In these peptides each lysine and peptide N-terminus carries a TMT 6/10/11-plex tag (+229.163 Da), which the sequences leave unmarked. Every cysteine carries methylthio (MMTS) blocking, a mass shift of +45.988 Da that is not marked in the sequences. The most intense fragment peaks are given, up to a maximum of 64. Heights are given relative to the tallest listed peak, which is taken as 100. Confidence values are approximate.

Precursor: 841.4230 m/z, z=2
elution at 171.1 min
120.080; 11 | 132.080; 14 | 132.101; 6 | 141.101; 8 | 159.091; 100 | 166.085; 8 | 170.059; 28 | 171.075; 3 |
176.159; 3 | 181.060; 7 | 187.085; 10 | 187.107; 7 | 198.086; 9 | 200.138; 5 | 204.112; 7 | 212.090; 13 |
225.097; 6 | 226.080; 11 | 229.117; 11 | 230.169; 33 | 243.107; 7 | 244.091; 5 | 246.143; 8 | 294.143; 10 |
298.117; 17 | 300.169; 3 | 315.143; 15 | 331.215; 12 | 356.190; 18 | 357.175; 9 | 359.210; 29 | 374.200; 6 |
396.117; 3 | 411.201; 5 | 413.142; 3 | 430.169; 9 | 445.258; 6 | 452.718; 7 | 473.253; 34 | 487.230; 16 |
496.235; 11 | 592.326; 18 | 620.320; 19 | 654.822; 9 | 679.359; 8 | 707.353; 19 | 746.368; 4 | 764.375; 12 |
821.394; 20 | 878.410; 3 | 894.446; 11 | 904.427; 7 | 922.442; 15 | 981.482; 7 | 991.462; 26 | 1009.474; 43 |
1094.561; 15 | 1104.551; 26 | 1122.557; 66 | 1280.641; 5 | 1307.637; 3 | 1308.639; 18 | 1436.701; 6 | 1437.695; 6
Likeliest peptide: ENFSGGTSLWQNI (99%)
Formula: C72[13C]4H113N18[15N]O24
Monoisotopic mass: 1680.8310 Da
Precursor error: +0.2 ppm
Matched intensity: 73%
Bonds covered: 12 of 12
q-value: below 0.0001
Stretches of unproven order: none
Peak assignments: 132.101 = y1+ +I; 246.143 = y2+ +N; 374.200 = y3+ +Q; 359.210 = b1+ +E; 473.253 = b2+ +N; 620.320 = b3+ +F; 707.353 = b4+ +S; 764.375 = b5+ +G; 821.394 = b6+ +G; 922.442 = b7+ +T; 1009.474 = b8+ +S; 1122.557 = b9+ +L; 1308.639 = b10+ +W; 1436.701 = b11+ +Q; 229.117 = y2-NH3+; 356.190 = y3-H2O+; 357.175 = y3-NH3+; 746.368 = b5-H2O+; 904.427 = b7-H2O+; 991.462 = b8-H2O+; 1104.551 = b9-H2O+; 331.215 = a1+; 445.258 = a2+; 592.326 = a3+; 679.359 = a4+; 894.446 = a7+; 981.482 = a8+; 1094.561 = a9+; 1280.641 = a10+; 243.107 = QN internal; 300.169 = LW internal; 315.143 = WQ internal; 120.080 = imm F; 159.091 = imm W; 230.169 = whole tag; 1437.695 = b11+ 13C

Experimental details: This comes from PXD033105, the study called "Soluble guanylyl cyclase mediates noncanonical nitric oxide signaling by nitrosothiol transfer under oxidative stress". Organisms in this study: Mus musculus and Rattus norvegicus. Protein digestion was performed with trypsin. The peptides were measured on Q Exactive HF.